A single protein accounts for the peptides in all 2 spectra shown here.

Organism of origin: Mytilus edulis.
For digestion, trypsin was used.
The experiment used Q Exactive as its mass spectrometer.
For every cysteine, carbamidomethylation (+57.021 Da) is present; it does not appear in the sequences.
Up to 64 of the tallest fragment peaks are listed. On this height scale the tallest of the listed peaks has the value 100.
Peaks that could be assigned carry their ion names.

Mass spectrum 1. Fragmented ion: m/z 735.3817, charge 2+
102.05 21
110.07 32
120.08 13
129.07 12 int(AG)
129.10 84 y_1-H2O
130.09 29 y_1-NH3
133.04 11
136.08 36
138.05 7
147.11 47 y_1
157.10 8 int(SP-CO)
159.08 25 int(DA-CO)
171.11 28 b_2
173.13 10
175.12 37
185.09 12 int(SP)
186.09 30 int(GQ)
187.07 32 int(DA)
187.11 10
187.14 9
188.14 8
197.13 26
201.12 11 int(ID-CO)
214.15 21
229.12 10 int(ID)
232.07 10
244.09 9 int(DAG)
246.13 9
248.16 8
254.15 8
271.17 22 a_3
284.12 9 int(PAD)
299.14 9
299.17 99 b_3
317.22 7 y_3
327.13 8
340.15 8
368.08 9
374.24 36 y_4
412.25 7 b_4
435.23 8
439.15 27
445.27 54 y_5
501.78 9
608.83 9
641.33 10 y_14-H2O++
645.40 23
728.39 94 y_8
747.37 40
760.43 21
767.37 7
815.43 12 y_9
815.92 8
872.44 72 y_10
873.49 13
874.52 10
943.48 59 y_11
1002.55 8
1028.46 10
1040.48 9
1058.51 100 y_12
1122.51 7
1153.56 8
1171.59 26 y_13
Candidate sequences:
* IGQIDAGSPADAGGLK [very strong]

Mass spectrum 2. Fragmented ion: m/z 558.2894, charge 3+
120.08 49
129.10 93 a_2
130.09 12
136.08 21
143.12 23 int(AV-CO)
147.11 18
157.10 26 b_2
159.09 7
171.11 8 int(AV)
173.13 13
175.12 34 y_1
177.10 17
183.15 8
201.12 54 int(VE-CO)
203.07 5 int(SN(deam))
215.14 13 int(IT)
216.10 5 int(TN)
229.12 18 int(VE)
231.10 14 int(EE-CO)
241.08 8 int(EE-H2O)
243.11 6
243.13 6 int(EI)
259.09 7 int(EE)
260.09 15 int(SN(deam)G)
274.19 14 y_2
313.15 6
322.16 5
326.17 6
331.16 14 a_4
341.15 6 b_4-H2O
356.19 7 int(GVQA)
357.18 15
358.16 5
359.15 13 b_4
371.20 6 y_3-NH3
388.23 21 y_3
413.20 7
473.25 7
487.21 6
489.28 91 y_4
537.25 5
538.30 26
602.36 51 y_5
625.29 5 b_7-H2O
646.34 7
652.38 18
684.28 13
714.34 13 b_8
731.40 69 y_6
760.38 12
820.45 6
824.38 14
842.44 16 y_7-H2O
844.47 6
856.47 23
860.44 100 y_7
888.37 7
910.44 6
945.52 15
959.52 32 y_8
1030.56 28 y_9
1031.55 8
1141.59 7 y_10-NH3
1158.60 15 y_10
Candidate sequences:
* GVSN(deam)GVQAVEEITNVR [very strong]

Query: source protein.
SLC9A3R1 (MEDL_3036, A0A8S3PUB7).

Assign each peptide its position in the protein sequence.
GVSNGVQAVEEITNVR (307-322), IGQIDAGSPADAGGLK (363-378).

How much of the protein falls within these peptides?
Coverage = 32/531 residues = 6%.